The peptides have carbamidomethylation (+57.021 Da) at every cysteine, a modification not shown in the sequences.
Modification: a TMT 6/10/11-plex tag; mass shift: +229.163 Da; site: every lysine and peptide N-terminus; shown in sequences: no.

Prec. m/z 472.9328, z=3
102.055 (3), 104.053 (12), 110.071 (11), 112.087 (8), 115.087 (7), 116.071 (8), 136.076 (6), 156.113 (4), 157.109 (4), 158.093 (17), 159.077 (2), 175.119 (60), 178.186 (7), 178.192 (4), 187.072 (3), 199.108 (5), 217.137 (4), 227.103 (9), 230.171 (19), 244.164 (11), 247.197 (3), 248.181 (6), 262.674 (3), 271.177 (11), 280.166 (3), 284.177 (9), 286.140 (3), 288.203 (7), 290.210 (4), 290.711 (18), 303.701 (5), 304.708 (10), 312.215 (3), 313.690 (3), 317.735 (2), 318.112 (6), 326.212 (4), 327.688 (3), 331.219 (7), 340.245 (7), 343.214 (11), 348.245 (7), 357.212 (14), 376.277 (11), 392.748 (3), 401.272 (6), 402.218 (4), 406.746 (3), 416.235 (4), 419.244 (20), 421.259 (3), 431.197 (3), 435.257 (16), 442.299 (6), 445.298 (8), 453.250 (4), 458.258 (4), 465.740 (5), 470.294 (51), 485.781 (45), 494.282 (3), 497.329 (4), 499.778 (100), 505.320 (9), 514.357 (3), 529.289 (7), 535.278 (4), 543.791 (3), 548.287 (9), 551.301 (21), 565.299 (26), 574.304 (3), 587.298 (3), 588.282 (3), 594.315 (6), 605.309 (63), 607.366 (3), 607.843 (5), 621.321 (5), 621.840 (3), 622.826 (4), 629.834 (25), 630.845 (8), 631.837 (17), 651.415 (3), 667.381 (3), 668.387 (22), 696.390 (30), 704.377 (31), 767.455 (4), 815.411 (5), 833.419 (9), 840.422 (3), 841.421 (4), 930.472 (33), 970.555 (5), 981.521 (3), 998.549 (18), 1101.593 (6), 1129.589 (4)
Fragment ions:
m/z 499.78: b7++
m/z 605.31: y5
m/z 175.12: y1
m/z 470.29: b2-NH3
m/z 930.47: y8
m/z 704.38: y6
m/z 696.39: b4-NH3
m/z 565.30: b8++
m/z 419.24: y3
m/z 230.17: tag ion
m/z 998.55: b7
m/z 158.09: y1-NH3
m/z 435.26: b6++
m/z 357.21: b4++
m/z 104.05: immonium M
m/z 271.18: y2-NH3
m/z 244.16: b2++
m/z 227.10: int. PE
m/z 833.42: y7
m/z 284.18: b3-NH3++
m/z 548.29: y4
m/z 112.09: immonium R-NH3
m/z 331.22: b1
m/z 288.20: y2
m/z 318.11: int. GEM
m/z 1101.59: a8
m/z 465.74: y8++
m/z 815.41: y7-H2O
m/z 970.56: a7
m/z 199.11: int. PE-CO
m/z 402.22: y3-NH3
m/z 535.28: y9-NH3++
m/z 1129.59: b8
m/z 157.11: y1-H2O
m/z 587.30: y5-H2O
m/z 286.14: int. EVG
m/z 102.06: immonium E
m/z 543.79: y9++
m/z 981.52: b7-NH3
m/z 187.07: int. GE
m/z 588.28: y5-NH3
m/z 621.84: b9++
m/z 406.75: b5++
m/z 431.20: int. GEML
m/z 159.08: int. GE-CO
Best match: TRPEVGEMLR, very strong
Mods: only the fixed ones
Elemental formula: C57[13C]4H106N17[15N]O18S
Monoisotopic mass: 1415.7758 Da
Bonds covered: 9 of 9
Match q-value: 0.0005
From protein: Chaperone Ric-8A (RIC8A, Q9NPQ8)
Location: 365-374
Species: Homo sapiens
Stretches of unproven order: none

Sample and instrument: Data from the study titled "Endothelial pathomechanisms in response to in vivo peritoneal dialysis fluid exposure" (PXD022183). The sample derives from Homo sapiens. Digestion of the proteins employed trypsin. Instrument: Q Exactive, HCD.